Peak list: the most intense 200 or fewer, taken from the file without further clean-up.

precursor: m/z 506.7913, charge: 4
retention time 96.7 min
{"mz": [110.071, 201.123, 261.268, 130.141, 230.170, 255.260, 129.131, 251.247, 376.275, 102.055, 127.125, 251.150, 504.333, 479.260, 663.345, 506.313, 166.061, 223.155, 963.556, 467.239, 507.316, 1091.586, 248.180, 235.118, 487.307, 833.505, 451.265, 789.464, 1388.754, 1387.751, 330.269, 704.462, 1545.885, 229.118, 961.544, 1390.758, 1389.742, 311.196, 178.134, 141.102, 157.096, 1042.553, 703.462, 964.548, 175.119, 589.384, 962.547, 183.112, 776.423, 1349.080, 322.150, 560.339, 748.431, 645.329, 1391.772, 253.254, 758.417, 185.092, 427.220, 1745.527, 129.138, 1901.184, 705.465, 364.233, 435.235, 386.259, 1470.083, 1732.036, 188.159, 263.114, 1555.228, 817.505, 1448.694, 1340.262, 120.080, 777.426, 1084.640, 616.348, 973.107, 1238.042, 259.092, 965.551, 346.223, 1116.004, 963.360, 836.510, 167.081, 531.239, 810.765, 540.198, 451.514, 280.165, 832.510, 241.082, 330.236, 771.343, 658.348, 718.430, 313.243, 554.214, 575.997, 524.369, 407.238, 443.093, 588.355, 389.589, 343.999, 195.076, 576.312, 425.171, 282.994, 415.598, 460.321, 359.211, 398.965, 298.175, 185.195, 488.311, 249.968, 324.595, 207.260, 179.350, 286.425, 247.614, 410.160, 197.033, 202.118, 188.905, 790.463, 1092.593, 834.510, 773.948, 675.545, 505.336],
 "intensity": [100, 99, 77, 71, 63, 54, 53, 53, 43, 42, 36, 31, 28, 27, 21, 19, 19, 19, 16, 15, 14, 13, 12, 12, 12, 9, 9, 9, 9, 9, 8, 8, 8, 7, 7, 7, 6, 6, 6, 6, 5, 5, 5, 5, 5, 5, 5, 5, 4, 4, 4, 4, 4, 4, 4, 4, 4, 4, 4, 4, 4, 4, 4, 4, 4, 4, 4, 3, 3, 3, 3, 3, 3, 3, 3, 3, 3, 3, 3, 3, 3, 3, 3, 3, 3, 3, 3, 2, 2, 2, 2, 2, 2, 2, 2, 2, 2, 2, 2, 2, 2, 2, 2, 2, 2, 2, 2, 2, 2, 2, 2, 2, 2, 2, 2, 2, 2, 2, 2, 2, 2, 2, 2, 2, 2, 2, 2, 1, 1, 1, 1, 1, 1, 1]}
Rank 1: DLLHPSLEEEK(tmt)QK(tmt)
How sure: firm
Molecular formula: C84[13C]8H152N20[15N]2O28 | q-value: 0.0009 | Protein match: 40S ribosomal protein S27 (MGAL_10B026929, A0A8B6CVW2) | Protein's organism: Mytilus galloprovincialis | Precursor neutral mass: 2023.136 Da
Fragment ions:
  102.055 imm. E
  110.071 imm. H
  127.125 reporter
  129.131 reporter
  129.138 reporter
  130.141 reporter
  201.123 a2
  229.118 b2
  230.170 tag ion
  280.165 PSL-H2O internal
  298.175 PSL internal
  322.150 HPS internal
  364.233 LLH internal
  376.275 y1
  427.220 PSLE internal
  435.235 LHPS internal
  451.265 a4
  479.260 b4
  487.307 y2-NH3
  488.311 y2-NH3 isotope
  504.333 y2
  505.336 y2 isotope
  560.339 y5^2
  576.312 b5
  616.348 y6-NH3^2
  645.329 b6-H2O
  663.345 b6
  748.431 a7
  758.417 b7-H2O
  776.423 b7
  777.426 b7 isotope
  1545.885 y9

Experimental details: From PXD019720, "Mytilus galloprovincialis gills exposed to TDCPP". The sample was prepared from Mytilus galloprovincialis. Sample details: run type: fraction series; material: gills; mixed conditions: control, solvent control (acetone) and TDCPP 10 µg/L at 7 and 28 days; extract: high pH reversed-phase peptide fraction; fraction: fraction 4. Enzymatic digestion was performed using trypsin. The instrument used was LTQ Orbitrap Elite.